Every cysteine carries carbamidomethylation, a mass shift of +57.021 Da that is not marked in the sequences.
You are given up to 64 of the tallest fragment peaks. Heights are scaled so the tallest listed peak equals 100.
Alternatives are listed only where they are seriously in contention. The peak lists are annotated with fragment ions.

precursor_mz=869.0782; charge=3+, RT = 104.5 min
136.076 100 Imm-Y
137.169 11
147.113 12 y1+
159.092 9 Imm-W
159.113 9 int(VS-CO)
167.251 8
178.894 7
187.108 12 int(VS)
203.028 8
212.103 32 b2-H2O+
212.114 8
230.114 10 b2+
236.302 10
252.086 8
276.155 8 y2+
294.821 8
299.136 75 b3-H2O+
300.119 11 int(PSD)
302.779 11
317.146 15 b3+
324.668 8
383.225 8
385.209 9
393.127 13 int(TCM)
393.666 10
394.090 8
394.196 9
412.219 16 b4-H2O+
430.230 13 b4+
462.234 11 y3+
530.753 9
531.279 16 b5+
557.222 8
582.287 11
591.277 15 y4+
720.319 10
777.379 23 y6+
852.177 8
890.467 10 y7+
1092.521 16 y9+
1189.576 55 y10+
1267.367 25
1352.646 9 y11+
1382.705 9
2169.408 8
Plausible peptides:
1. [Carbamyl]-SVSLTCMINGFYPSDISVEWEK 90%
Calculated mass: 2604.1876 Da
Explained intensity: 69%

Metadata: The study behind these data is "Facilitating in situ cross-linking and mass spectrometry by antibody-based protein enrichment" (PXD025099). The sample under study is from Homo sapiens. Conditions of this sample: treatment: no cross-linker; extract: anti-CCT antibody immunoprecipitation. The sample was digested using trypsin. Spectra were acquired by HCD fragmentation; the instrument was Q Exactive HF.